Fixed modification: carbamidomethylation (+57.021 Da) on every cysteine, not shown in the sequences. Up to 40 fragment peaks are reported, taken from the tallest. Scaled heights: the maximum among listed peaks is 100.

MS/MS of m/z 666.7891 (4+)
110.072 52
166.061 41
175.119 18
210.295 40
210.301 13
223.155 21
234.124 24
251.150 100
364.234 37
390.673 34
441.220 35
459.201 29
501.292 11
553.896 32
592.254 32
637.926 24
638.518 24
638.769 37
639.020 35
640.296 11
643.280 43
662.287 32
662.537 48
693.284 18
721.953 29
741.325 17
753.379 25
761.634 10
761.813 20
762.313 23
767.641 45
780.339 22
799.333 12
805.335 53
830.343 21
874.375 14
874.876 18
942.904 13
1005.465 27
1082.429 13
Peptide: IHIHHDHDHHSDHEHHSDHER
Match confidence: secure
Formula: C110H150N44O36 | Theoretical neutral mass: 2663.1259 Da | Bond coverage: 14 of 20 | From protein: Zinc transporter ZIP6 (SLC39A6, Q13433) | Residues: 90-110 | Taxon: Homo sapiens
Peaks accounted for:
110.072 52 immonium H
166.061 41 n/a
175.119 18 y1
210.295 40 n/a
210.301 13 n/a
223.155 21 a2
234.124 24 n/a
251.150 100 b2
364.234 37 b3
390.673 34 y6^2
441.220 35 y3
459.201 29 y7^2
501.292 11 b4
553.896 32 y13^3
592.254 32 y9^2
637.926 24 y15^3
638.518 24 y20^4
638.769 37 y20^4+i
639.020 35 y20^4+2i
640.296 11 b10^2
643.280 43 y5
662.287 32 prec-H2O^4
662.537 48 prec-NH3^4
693.284 18 y11^2
721.953 29 y17^3
741.325 17 b12^2
753.379 25 b6
761.634 10 n/a
761.813 20 y12^2
762.313 23 y12^2+i
767.641 45 y18^3
780.339 22 y6
799.333 12 n/a
805.335 53 y19^3
830.343 21 y13^2
874.375 14 b14^2
874.876 18 b14^2+i
942.904 13 b15^2
1005.465 27 b8
1082.429 13 y17^2

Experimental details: Taxonomy: Homo sapiens. Sample details: strain: U2OS; material: cells; extract: SUMO-modified peptides enriched; method: Q Exactive HF, fractionated; fraction: fraction 2. Digestion: trypsin. Peptide fragmentation: HCD.